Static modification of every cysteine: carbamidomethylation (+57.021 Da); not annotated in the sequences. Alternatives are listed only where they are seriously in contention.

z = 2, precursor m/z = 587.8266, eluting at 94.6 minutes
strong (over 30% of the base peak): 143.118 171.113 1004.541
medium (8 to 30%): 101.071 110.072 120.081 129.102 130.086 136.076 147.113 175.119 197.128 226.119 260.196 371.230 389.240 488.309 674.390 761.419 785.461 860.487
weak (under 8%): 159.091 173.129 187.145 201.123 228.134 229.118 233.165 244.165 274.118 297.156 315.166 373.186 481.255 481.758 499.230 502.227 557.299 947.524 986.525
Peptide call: AVGSVSWVELK - 99%
PTMs: none; Chemical formula: C54H87N13O16; Precursor mass error: -0.6 ppm; Intensity explained: 73%; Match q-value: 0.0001; Observed mass: 1173.639 Da; Order not fixed by the main ion series: A1-V2
Identified fragments: {"147.113": "y1+", "260.196": "y2+", "389.240": "y3+", "488.309": "y4+", "674.390": "y5+", "761.419": "y6+", "860.487": "y7+", "947.524": "y8+", "1004.541": "y9+", "171.113": "b2+", "228.134": "b3+", "315.166": "b4+", "129.102": "y1-H2O+", "130.086": "y1-NH3+", "371.230": "y3-H2O+", "986.525": "y9-H2O+", "297.156": "b4-H2O+", "143.118": "a2+", "201.123": "internal-VE-CO", "229.118": "internal-VE", "274.118": "internal-SW", "373.186": "internal-VSW", "502.227": "internal-SWVE", "159.091": "imm W"}

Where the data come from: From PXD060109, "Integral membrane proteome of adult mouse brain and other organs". Sample organism: Mus musculus. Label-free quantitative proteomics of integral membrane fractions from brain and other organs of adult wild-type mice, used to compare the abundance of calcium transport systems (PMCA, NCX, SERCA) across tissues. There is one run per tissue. Recorded for this sample: genotype: wild type; material: kidney; extract: integral membrane fraction (carbonate-extracted); time: adult. The peptides come from proteins digested with trypsin.